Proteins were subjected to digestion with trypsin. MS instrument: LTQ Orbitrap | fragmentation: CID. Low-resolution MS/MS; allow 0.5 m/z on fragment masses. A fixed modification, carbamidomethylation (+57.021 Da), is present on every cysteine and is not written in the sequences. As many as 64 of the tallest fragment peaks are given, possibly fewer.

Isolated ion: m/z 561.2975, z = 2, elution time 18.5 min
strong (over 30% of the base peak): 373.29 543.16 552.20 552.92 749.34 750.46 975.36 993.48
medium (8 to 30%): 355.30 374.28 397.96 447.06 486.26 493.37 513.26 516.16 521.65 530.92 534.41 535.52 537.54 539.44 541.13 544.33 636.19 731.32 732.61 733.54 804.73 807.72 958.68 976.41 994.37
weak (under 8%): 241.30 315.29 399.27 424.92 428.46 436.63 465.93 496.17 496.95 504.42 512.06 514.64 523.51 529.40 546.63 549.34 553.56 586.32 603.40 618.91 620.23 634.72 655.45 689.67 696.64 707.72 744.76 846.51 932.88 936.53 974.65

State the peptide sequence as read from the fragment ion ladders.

The precursor m/z of 561.2975 at charge 2+ translates to a neutral mass of 1120.580 Da.

In the y series, reading runs from the C-terminus and begins at water plus a proton (19.018):
y(n) 373.29: +354.27 = an unassigned stretch
y(n) 486.26: +112.97 = L/I
y(n) 936.53: +450.27 = an unassigned stretch
y(n) 993.48: +56.95 = G
Going from the last y ion to the whole peptide (MH+): 128.11 = K/Q

b series from the N-terminal end, starting value H+ (1.007):
b(n) 315.29: +314.28 = possibly K/Q + W (order not shown)
b(n) 636.19: +320.90 = an unassigned stretch
b(n) 749.34: +113.15 = L/I
b(n) 846.51: +97.17 = P
b(n) 975.36: +128.85 = E
From the final b ion to the full peptide (MH+, water subtracted): 128.22 = K/Q

Joining the ladders at b 315.29 and y 936.53: 129.22 = E

Putting the steps together: (K/Q)GE[320.90]LPE(K/Q). This is not a full sequence. L stands for leucine or isoleucine, which have the same mass.

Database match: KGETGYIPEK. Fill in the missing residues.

TGY weighs 321.132, for the gap of 320.90.
Peptide mass: 1120.576 Da (calculated).

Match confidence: 99%
Annotation:
b(3): 315.29
y(3): 373.29
y(3) 13C: 374.28
b(4)-NH3: 399.27
y(4): 486.26
p-H2O^2: 552.20
b(6): 636.19
b(7)-H2O: 731.32
b(7): 749.34
b(7) 13C: 750.46
b(8): 846.51
y(8): 936.53
b(9): 975.36
b(9) 13C: 976.41
y(9): 993.48
y(9) 13C: 994.37